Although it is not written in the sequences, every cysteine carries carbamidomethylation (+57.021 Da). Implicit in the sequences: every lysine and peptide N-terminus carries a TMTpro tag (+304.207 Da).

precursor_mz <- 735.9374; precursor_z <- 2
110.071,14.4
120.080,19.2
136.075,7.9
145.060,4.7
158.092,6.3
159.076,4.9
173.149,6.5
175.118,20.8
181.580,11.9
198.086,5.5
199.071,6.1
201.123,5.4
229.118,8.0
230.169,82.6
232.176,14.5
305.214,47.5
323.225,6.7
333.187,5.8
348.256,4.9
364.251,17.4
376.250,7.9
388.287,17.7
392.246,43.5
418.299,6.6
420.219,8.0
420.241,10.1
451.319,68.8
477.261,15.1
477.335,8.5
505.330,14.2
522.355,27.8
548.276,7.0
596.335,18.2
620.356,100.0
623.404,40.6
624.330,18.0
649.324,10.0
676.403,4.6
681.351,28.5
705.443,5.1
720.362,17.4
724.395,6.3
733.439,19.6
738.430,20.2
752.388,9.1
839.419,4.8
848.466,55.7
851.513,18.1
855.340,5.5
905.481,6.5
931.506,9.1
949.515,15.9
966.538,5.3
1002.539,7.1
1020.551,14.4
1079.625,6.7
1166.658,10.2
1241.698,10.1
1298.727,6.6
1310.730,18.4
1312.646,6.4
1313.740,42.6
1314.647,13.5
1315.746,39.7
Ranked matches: {"SLDIDTAK": "99%"}
PTMs: only the fixed ones
Calculated mass: 1469.8587 Da
Mass error: +1.1 ppm
Explained intensity: 49%
Backbone bonds with an ion: 7 of 7
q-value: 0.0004
From protein: DCN1-like protein 5 (Dcun1d5, Q9CXV9)
Protein's organism: Mus musculus
Fragment ions: LD-CO internal 201.123 | LD internal 229.118 | intact tag 305.214 | a1 364.251 | b1 392.246 | y1 451.319 | a2 477.335 | b2 505.330 | y2 522.355 | b3 620.356 | y3 623.404 | a4 705.443 | b4 733.439 | y4 738.430 | b5 848.466 | y5 851.513 | b6-H2O 931.506 | b6 949.515 | y6 966.538 | b7-H2O 1002.539 | b7 1020.551 | y7 1079.625

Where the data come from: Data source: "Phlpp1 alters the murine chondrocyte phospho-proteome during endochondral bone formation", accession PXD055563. Sample species: Mus musculus. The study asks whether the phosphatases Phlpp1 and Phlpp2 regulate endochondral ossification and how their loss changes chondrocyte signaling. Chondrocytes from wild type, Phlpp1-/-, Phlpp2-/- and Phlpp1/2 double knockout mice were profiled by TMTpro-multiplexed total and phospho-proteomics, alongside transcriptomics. Recorded for this sample: material: chondrocytes; extract: total protein (unenriched); fraction: 03. Protein digestion was performed with trypsin. Data were collected on Orbitrap Fusion Lumos.